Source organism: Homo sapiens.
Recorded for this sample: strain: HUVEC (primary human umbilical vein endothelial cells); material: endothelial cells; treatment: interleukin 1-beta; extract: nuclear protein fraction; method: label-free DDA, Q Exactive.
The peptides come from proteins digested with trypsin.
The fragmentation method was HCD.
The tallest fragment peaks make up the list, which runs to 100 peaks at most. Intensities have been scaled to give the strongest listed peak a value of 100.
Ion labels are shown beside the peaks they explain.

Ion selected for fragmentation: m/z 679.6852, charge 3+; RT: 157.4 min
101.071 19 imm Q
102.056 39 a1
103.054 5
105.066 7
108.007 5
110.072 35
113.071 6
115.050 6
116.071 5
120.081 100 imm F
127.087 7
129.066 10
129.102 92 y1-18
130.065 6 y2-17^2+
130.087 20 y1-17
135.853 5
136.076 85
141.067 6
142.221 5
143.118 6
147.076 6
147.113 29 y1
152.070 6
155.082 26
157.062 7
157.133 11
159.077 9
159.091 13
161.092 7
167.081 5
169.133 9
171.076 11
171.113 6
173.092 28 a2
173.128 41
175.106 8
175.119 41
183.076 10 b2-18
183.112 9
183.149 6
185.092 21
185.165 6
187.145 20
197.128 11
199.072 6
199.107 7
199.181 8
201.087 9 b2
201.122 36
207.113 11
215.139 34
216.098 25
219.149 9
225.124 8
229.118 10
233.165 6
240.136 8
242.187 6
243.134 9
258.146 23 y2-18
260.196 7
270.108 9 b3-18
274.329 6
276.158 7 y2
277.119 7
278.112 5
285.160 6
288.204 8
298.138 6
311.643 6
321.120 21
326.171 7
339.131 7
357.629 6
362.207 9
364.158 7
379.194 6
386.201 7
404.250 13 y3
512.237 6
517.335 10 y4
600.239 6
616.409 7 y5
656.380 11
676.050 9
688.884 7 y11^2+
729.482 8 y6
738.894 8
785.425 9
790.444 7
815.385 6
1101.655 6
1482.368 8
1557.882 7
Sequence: EASSASQFEELEIVLKEK 90%
Modifications: none
Chemical formula: C89H145N21O33
Mass error: +1.2 ppm
Protein's organism: Homo sapiens